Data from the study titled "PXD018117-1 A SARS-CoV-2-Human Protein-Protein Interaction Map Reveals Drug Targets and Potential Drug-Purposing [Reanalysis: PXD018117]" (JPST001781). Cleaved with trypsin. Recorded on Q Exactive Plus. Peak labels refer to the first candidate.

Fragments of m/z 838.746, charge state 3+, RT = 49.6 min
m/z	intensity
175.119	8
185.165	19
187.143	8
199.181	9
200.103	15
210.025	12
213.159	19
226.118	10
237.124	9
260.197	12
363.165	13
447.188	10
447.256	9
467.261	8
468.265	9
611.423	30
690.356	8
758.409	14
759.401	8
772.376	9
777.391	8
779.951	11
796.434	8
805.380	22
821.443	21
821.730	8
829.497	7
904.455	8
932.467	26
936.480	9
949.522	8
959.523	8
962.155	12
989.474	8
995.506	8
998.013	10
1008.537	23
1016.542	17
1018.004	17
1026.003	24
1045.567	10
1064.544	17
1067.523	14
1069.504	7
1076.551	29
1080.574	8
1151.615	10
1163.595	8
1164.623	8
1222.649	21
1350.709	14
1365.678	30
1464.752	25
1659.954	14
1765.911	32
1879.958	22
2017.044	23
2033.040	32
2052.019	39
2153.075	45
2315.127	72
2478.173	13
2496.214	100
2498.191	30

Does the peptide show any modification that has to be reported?
No, nothing to report.

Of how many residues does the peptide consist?
Number of residues: 23.

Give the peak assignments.
200.103 b2; 260.197 y2; 363.165 b3; 447.188 b4-17; 796.434 y14^2+; 821.443 y7; 949.522 y8; 1026.003 y19^2+; 1067.523 y20-18^2+; 1076.551 y20^2+; 1080.574 y9; 1151.615 y10; 1222.649 y11; 1350.709 y12; 1765.911 y16; 1879.958 y17; 2315.127 y21

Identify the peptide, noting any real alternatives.
QAYTGNNSSQIQAAMKGFEEVIK
Confidence: 0.99
Next best: none in contention